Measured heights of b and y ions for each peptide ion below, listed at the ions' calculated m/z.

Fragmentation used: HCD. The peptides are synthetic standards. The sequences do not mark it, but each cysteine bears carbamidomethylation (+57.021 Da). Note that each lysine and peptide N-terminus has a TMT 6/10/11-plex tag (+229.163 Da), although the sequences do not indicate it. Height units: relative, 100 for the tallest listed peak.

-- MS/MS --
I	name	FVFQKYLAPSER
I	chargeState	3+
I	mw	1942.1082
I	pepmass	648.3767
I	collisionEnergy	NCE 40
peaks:
175.119 / 100% = y1
304.162 / 7% = y2
377.239 / 71% = b1
391.194 / 3% = y3
476.307 / 50% = b2
488.246 / 46% = y4
554.850 / 62% = b5 2+
559.283 / 35% = y5
596.848 / 8% = y8 2+
623.375 / 33% = b3
636.381 / 64% = b6 2+
660.877 / 8% = y9 2+
672.367 / 27% = y6
692.923 / 44% = b7 2+
728.442 / 31% = b8 2+
734.411 / 21% = y10 2+
751.434 / 21% = b4
783.946 / 20% = y11 2+
820.484 / 4% = b10 2+
835.431 / 31% = y7
885.006 / 10% = b11 2+
1108.692 / 1% = b5
1192.689 / 7% = y8
1271.755 / 3% = b6
1320.747 / 5% = y9
1384.839 / 1% = b7
1467.816 / 6% = y10

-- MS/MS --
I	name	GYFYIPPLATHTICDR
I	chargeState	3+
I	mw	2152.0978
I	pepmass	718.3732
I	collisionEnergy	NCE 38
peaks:
175.119 / 17% = y1
287.192 / 5% = b1
290.146 / 2% = y2
401.187 / 5% = y6 2+
450.177 / 5% = y3
450.255 / 22% = b2
451.711 / 2% = y7 2+
487.230 / 3% = y8 2+
543.772 / 3% = y9 2+
563.261 / 8% = y4
592.298 / 14% = y10 2+
597.323 / 81% = b3
640.824 / 21% = y11 2+
664.308 / 20% = y5
760.387 / 100% = b4
801.367 / 14% = y6
873.471 / 36% = b5
902.415 / 12% = y7
973.452 / 13% = y8
1086.536 / 8% = y9
1183.589 / 20% = y10
1280.642 / 14% = y11

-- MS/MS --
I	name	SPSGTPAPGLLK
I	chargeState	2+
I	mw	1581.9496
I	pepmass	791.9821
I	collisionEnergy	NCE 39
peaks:
317.202 / 83% = b1
376.276 / 66% = y1
414.255 / 1% = b2
462.808 / 2% = y7 2+
489.360 / 33% = y2
501.287 / 10% = b3
558.308 / 19% = b4
602.444 / 8% = y3
633.885 / 4% = y11 2+
659.356 / 43% = b5
659.465 / 9% = y4
756.518 / 100% = y5
924.608 / 41% = y7
981.520 / 5% = b9
1025.656 / 3% = y8
1082.677 / 3% = y9
1094.604 / 6% = b10
1169.709 / 2% = y10
1207.688 / 3% = b11
1266.762 / 12% = y11

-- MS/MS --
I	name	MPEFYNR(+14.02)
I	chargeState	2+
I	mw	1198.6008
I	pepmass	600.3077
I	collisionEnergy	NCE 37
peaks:
189.135 / 54% = y1
303.178 / 3% = y2
361.211 / 85% = b1
458.263 / 3% = b2
466.241 / 5% = y3
587.306 / 36% = b3
613.309 / 28% = y4
734.374 / 36% = b4
742.352 / 7% = y5
839.405 / 100% = y6
897.438 / 14% = b5
1011.481 / 8% = b6